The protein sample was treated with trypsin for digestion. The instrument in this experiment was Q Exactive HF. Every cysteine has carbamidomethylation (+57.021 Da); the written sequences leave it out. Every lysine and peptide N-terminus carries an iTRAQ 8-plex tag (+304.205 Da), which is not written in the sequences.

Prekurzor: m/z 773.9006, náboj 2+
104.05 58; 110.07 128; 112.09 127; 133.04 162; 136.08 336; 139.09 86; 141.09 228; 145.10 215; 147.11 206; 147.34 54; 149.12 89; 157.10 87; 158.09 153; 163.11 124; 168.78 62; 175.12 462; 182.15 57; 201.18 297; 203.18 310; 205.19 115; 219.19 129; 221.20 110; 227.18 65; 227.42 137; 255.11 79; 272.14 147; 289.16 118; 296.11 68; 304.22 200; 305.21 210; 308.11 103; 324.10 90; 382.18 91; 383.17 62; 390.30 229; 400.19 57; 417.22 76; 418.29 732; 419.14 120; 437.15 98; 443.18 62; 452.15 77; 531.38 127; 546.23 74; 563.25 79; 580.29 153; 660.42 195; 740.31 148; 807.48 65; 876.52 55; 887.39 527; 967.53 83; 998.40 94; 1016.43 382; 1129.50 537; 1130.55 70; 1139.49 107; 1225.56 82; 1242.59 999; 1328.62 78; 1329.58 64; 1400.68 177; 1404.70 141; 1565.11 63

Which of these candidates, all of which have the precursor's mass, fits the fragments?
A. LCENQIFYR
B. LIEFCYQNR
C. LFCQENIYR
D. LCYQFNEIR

B.

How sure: 0.99
Identified fragments:
- imm R-NH3, 112.09
- imm C(cam), 133.04
- imm Y, 136.08
- y1-NH3, 158.09
- y1, 175.12
- y2-NH3, 272.14
- y2, 289.16
- intact tag, 305.21
- int. FC, 308.11
- int. CY, 324.10
- a1, 390.30
- y3-NH3, 400.19
- y3, 417.22
- b1, 418.29
- int. EFC, 437.15
- b2, 531.38
- y4-NH3, 563.25
- y4, 580.29
- b3, 660.42
- y5, 740.31
- b4, 807.48
- y6, 887.39
- b5, 967.53
- y7-H2O, 998.40
- y7, 1016.43
- y8, 1129.50